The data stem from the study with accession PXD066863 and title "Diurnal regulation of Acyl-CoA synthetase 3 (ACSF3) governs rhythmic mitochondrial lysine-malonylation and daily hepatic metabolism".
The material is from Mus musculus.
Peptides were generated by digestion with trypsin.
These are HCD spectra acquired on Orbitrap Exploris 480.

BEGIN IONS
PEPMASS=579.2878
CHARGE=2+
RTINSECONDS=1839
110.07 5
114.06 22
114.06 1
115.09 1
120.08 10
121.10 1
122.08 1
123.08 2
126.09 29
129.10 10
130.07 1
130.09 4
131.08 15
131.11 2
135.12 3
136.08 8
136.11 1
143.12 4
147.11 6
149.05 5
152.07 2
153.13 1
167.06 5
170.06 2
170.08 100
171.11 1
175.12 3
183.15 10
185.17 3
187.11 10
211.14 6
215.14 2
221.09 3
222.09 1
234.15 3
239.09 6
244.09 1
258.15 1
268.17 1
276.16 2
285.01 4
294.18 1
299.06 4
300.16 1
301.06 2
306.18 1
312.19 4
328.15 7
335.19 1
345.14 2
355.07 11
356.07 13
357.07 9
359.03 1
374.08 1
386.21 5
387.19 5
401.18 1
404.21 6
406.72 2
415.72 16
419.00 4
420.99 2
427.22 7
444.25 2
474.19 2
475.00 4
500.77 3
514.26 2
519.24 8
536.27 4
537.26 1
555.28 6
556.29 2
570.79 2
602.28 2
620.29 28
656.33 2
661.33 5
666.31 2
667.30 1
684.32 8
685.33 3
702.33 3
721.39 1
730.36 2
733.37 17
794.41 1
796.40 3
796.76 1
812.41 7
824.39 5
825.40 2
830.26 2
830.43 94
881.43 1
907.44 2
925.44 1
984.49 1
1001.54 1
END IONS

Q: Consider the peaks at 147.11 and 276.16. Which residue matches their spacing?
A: Observed difference: 129.05. Matching residue: glutamate (E). Residue mass: 129.04.

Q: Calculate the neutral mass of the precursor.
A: That works out to 1156.561 Da: (m/z − 1.00728) × 2.

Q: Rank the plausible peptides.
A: [Acetyl]-AK[Malonyl]PLTDQEK
Conf.: confident
Other candidates: none in contention

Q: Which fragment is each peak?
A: 147.11 y1+, 276.16 y2+, 404.21 y3+, 519.24 y4+, 620.29 y5+, 733.37 y6+, 830.43 y7+, 415.72 y7++, 114.06 b1+, 328.15 b2+, 129.10 y1-H2O+, 130.09 y1-NH3+, 258.15 y2-H2O+, 386.21 y3-H2O+, 387.19 y3-NH3+, 602.28 y5-H2O+, 812.41 y7-H2O+, 406.72 y7-H2O++, 300.16 a2+, 312.19 internal-PLT, 345.14 internal-TDQ, 427.22 internal-PLTD, 474.19 internal-TDQE, 555.28 internal-PLTDQ, 684.32 internal-PLTDQE
Apparently also in the isolation window: REDIFYTSK (2+, m/z 579.79): 234.15 y2+, 335.19 y3+, 514.26 b4+, 661.33 b5+, 824.39 b6+, 925.44 b7+